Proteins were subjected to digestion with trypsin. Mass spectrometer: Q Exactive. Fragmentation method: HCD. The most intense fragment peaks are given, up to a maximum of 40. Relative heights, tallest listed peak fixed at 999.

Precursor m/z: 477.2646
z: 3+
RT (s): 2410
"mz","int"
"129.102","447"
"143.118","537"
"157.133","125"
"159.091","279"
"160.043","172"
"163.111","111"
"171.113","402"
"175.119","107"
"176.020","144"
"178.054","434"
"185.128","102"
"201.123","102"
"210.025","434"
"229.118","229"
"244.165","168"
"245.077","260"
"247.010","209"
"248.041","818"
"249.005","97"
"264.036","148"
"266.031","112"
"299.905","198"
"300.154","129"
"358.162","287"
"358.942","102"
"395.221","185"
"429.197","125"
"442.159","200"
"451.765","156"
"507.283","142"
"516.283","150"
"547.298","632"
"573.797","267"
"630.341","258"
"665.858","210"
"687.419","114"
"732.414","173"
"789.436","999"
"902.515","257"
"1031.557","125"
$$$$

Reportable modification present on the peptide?
No.

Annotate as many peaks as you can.
y1+ = 175.119 | y4+ = 547.298 | y6+ = 732.414 | y7+ = 789.436 | y7++ = 395.221 | y8+ = 902.515 | y8++ = 451.765 | y9+ = 1031.557 | y9++ = 516.283 | y10++ = 573.797 | y11++ = 630.341 | y12++ = 665.858 | b2+ = 171.113 | y9-H2O++ = 507.283 | a2+ = 143.118 | int(AL-CO) = 157.133 | int(AL) = 185.128 | int(LD-CO) = 201.123 | int(LD) = 229.118 | int(DE) = 245.077 | int(ALD) = 300.154 | int(LDE) = 358.162 | int(ALDE) = 429.197

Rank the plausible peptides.
VALDEIGGKPFQR, firm

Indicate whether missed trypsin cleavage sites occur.
None.